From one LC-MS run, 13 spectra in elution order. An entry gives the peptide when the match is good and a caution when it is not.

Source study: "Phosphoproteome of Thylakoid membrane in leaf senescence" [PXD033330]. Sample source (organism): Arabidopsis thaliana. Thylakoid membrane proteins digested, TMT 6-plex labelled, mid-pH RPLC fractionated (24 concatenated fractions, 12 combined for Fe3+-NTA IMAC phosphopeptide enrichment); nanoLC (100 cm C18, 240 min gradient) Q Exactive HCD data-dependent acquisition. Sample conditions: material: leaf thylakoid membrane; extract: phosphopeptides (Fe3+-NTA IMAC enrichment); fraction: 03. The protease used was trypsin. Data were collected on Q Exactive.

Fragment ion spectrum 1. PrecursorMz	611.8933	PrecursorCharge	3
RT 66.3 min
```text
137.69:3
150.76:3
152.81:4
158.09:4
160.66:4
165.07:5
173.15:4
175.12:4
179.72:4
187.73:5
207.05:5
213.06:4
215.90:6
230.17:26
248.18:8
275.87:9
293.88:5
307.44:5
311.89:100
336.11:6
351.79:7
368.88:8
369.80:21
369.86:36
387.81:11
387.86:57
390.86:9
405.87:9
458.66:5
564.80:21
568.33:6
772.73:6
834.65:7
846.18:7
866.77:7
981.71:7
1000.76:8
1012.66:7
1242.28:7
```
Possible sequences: none found
Neutral mass: 1832.658 Da

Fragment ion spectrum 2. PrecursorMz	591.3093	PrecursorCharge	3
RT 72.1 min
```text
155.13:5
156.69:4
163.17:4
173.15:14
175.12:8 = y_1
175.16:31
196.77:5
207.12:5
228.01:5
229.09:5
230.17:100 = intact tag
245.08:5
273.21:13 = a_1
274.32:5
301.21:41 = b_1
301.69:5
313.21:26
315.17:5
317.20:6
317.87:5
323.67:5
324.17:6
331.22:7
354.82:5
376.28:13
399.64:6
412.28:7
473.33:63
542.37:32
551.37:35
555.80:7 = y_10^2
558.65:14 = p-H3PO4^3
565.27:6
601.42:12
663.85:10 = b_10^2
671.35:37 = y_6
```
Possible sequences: {"[TMT6plex]-APPS[Phospho]PSRVPQSPSR": 0.45, "[TMT6plex]-APPSPS[Phospho]RVPQSPSR": 0.05, "something else": 0.50}
These differ only in where the modification sits.
Neutral mass: 1770.906 Da

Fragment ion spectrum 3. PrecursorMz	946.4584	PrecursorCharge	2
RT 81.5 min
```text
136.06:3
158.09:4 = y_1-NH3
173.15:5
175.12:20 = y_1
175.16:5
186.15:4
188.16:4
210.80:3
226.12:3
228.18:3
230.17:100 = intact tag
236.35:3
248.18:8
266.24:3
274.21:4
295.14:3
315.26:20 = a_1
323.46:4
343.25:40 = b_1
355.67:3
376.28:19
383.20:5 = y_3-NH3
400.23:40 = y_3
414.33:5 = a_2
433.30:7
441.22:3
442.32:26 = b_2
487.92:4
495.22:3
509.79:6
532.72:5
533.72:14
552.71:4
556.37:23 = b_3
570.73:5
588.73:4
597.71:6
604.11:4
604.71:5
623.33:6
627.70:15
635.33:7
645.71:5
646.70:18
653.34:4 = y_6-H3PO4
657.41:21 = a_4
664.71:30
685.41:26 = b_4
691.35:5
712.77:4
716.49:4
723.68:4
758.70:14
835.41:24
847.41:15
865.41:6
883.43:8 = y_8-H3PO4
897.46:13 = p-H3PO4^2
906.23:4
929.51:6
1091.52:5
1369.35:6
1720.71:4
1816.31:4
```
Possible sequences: {"[TMT6plex]-LVNEPETEPSS[Phospho]PQR": 0.90, "[TMT6plex]-LVNEPETEPS[Phospho]SPQR": 0.05}
These differ only in where the modification sits.
Neutral mass: 1890.902 Da

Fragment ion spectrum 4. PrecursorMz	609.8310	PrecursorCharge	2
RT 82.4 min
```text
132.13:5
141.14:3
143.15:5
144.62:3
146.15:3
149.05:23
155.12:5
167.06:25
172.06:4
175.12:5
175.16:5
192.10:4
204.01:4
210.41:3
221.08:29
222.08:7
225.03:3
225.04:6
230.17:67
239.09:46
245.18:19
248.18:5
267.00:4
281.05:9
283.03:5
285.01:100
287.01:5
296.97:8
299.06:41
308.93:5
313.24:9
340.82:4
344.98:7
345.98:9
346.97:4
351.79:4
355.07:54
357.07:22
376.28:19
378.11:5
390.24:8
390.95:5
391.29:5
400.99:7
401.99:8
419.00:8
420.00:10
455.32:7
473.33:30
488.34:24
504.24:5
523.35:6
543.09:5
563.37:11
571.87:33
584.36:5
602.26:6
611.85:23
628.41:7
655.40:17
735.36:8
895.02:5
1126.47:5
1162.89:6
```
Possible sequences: unknown
Neutral mass: 1217.647 Da

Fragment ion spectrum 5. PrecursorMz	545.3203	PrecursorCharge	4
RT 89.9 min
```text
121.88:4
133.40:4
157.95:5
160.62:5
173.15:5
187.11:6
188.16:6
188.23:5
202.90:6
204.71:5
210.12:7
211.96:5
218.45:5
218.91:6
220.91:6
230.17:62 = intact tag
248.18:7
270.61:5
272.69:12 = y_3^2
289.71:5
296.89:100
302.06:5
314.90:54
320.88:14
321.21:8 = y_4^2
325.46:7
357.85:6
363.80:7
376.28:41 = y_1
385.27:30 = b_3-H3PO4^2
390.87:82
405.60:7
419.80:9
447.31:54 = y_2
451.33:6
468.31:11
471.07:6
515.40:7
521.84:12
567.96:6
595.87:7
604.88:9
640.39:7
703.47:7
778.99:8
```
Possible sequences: {"[TMT6plex]-IK[TMT6plex]S[Phospho]PSATTAAAPPAK[TMT6plex]": 0.85, "something else": 0.15}
Neutral mass: 2177.252 Da

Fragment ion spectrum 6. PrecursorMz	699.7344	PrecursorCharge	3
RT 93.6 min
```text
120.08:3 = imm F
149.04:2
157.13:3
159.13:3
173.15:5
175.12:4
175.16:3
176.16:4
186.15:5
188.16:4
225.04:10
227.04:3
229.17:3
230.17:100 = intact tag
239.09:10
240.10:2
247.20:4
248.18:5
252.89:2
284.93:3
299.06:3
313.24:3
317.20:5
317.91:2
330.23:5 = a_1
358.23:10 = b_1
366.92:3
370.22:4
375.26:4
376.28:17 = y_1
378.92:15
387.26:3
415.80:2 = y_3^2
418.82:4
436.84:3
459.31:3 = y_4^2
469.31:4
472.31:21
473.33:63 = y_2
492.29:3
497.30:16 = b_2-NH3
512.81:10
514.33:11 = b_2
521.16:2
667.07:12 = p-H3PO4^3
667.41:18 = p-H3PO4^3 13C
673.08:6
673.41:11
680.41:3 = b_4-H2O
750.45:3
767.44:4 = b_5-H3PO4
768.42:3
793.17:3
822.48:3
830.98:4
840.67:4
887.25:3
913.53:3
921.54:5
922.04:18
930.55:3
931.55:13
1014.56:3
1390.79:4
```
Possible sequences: {"[TMT6plex]-QRPSS[Phospho]PFASK[TMT6plex]PK[TMT6plex]": 0.50, "[TMT6plex]-QRPS[Phospho]SPFASK[TMT6plex]PK[TMT6plex]": 0.45, "[TMT6plex]-QRPSSPFAS[Phospho]K[TMT6plex]PK[TMT6plex]": 0.05}
These differ only in where the modification sits.
Neutral mass: 2096.181 Da

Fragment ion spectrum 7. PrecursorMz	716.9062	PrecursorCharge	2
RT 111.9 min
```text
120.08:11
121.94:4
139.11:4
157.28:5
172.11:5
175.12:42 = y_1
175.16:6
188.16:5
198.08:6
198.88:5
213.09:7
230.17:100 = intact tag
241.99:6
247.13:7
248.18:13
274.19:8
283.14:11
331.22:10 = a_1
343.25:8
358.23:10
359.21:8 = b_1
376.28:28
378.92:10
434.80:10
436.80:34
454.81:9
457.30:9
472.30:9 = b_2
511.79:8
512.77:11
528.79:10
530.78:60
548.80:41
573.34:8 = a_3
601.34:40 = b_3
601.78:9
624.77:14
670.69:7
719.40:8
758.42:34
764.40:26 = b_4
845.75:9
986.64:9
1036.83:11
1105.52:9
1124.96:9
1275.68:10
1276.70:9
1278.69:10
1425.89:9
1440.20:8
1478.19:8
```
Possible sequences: {"[TMT6plex]-EIEYPGQVLR": 0.60, "something else": 0.40}
Neutral mass: 1431.798 Da

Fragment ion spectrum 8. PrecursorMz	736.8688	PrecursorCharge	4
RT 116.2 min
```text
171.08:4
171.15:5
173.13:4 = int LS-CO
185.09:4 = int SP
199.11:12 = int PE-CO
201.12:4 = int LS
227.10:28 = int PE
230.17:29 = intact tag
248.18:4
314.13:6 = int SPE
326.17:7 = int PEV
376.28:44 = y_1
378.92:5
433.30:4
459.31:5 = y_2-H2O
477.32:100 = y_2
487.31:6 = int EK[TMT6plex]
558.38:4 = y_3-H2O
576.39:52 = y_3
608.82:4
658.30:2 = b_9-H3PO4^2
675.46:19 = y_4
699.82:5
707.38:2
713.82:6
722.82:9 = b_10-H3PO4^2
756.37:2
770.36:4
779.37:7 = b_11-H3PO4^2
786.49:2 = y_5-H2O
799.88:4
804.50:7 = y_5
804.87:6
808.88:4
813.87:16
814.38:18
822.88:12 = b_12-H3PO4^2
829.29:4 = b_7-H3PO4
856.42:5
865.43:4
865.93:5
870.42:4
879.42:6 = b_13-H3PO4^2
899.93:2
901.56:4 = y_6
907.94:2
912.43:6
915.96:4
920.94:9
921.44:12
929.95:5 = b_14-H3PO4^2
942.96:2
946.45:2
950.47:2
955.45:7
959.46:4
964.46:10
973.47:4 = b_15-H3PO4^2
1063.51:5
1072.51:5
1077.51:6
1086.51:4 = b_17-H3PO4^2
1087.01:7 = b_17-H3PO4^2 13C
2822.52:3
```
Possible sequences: {"[Acetyl]-SS[Phospho]DDERDEK[TMT6plex]ELSLTSPEVVTK[TMT6plex]": 0.65, "[Acetyl]-S[Phospho]SDDERDEK[TMT6plex]ELSLTSPEVVTK[TMT6plex]": 0.35}
These differ only in where the modification sits.
Protein's organism: Arabidopsis thaliana; Neutral mass: 2943.446 Da

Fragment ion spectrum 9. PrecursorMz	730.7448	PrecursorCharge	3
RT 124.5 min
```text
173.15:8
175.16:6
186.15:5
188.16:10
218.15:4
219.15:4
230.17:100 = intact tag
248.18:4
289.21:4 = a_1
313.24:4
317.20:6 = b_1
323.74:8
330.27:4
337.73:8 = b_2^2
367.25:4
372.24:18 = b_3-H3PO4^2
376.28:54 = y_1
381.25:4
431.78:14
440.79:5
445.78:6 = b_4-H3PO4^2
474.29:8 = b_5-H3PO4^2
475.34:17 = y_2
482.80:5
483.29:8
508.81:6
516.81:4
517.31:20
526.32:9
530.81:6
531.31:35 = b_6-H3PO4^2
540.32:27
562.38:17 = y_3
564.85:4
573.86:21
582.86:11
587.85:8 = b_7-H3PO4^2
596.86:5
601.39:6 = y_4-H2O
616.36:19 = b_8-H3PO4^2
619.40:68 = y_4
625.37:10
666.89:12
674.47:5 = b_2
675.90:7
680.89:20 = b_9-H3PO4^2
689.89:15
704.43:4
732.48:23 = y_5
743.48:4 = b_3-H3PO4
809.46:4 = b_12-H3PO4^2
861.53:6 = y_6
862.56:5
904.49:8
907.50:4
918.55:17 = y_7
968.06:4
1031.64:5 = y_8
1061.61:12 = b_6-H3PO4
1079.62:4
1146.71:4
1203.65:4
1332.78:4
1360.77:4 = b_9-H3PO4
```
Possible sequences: {"[TMT6plex]-SK[TMT6plex]S[Phospho]FGNLGEIGSVK[TMT6plex]": 0.99}
Neutral mass: 2189.213 Da

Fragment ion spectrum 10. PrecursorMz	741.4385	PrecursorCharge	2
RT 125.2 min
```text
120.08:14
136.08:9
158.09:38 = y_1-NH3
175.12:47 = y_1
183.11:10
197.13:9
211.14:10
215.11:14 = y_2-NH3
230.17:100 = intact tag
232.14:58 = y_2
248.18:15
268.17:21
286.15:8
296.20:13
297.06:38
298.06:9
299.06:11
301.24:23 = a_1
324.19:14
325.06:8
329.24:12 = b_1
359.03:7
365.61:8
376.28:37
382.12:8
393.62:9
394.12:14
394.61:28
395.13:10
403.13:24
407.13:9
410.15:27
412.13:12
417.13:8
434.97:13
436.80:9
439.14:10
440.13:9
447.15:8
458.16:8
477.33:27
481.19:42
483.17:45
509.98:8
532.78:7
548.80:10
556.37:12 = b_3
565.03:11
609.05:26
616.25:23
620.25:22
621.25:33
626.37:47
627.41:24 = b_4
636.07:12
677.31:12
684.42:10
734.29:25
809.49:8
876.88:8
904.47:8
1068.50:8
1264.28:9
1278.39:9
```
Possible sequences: {"[TMT6plex]-VINALANPIDGR": 0.60, "something else": 0.40}
Neutral mass: 1480.862 Da

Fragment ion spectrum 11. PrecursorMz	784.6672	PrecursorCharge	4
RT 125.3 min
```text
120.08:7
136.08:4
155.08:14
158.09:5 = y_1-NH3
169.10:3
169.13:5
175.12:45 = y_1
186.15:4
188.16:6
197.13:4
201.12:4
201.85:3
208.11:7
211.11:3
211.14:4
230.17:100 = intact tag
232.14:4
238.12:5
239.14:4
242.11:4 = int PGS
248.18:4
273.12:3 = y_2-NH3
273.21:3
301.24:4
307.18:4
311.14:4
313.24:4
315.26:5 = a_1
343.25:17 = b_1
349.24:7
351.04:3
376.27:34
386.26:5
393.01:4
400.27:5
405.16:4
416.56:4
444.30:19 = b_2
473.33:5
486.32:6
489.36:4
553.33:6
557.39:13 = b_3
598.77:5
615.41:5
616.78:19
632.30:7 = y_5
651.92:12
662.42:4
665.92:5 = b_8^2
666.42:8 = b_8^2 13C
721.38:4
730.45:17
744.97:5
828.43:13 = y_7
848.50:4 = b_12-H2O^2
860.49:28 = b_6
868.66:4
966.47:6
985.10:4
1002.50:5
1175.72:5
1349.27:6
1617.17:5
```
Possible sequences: {"[TMT6plex]-LTLTSDLK[TMT6plex]QPASVPGSSS[Phospho]PVENVDR": 0.50, "[TMT6plex]-LTLTSDLK[TMT6plex]QPAS[Phospho]VPGSSSPVENVDR": 0.20, "[TMT6plex]-LTLTSDLK[TMT6plex]QPASVPGSS[Phospho]SPVENVDR": 0.10, "[TMT6plex]-LTLTSDLK[TMT6plex]QPASVPGS[Phospho]SSPVENVDR": 0.10}
These differ only in where the modification sits.
Neutral mass: 3134.640 Da

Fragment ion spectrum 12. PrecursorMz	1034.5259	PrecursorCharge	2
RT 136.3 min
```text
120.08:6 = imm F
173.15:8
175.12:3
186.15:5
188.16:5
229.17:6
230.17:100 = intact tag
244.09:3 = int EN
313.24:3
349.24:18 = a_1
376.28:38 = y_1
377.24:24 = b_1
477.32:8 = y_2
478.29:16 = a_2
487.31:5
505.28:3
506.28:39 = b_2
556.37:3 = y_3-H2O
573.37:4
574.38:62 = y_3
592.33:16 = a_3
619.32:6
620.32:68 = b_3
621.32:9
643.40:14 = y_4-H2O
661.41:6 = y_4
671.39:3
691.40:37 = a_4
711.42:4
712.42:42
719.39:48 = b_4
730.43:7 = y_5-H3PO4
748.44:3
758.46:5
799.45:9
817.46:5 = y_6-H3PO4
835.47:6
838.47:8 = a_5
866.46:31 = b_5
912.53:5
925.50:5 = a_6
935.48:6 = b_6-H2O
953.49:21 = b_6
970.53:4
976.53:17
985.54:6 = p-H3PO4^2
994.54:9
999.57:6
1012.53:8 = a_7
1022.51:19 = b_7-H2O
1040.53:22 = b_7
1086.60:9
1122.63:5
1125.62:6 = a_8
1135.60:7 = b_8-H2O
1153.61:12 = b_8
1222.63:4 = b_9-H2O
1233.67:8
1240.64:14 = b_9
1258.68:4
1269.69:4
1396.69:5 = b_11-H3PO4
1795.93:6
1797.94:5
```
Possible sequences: {"[TMT6plex]-FENVFSSISS[Phospho]SPTK[TMT6plex]": 0.45, "[TMT6plex]-FENVFSSISSS[Phospho]PTK[TMT6plex]": 0.35, "[TMT6plex]-FENVFSSIS[Phospho]SSPTK[TMT6plex]": 0.20}
These differ only in where the modification sits.
Neutral mass: 2067.037 Da

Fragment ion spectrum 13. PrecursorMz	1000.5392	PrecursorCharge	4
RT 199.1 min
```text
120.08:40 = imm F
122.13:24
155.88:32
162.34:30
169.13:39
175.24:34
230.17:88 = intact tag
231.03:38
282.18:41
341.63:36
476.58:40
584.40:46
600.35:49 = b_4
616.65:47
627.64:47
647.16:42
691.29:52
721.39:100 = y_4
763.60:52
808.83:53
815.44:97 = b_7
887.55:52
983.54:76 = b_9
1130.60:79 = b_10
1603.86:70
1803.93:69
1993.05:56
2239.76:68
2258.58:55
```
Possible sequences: {"[TMT6plex]-EGAITGGPAFIEAVGENILDATVSENLPVLATDEK[TMT6plex]": 0.60, "something else": 0.40}
Neutral mass: 3998.128 Da